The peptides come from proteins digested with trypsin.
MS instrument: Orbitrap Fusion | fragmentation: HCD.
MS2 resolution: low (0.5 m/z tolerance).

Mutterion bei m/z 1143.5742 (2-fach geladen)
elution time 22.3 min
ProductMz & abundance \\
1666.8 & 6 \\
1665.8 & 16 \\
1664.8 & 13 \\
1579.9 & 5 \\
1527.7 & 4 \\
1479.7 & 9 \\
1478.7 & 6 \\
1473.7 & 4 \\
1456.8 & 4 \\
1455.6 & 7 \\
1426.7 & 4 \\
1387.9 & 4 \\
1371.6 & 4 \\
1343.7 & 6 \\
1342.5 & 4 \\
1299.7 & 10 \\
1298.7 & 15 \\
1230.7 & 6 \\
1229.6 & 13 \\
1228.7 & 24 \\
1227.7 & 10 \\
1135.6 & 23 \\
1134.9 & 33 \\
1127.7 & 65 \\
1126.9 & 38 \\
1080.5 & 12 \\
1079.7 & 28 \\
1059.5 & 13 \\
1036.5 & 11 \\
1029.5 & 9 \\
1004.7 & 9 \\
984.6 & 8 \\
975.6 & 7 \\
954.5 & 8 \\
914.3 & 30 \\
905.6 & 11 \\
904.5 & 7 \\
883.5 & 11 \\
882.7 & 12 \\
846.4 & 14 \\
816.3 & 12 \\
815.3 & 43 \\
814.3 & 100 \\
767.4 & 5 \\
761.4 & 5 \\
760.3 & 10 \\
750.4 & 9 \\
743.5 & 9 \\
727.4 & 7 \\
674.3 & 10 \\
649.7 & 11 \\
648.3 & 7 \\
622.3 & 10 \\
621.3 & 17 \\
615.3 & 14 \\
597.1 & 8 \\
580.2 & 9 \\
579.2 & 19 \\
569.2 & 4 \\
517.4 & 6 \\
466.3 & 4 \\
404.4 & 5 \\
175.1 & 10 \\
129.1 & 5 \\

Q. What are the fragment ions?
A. {"129.1": "y1-H2O", "404.4": "y3", "517.4": "y4", "569.2": "a6", "579.2": "b6-H2O", "580.2": "b6-H2O 13C", "597.1": "b6", "750.4": "y6-NH3", "760.3": "b7", "761.4": "b7 13C", "767.4": "y6", "914.3": "y15(2+)", "975.6": "y8", "1059.5": "b10", "1134.9": "p-H2O(2+)", "1227.7": "y10", "1342.5": "y11", "1455.6": "y12", "1456.8": "y12 13C"}

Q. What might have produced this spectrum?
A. SGVTDHYALDDHHALHLTRK (99%)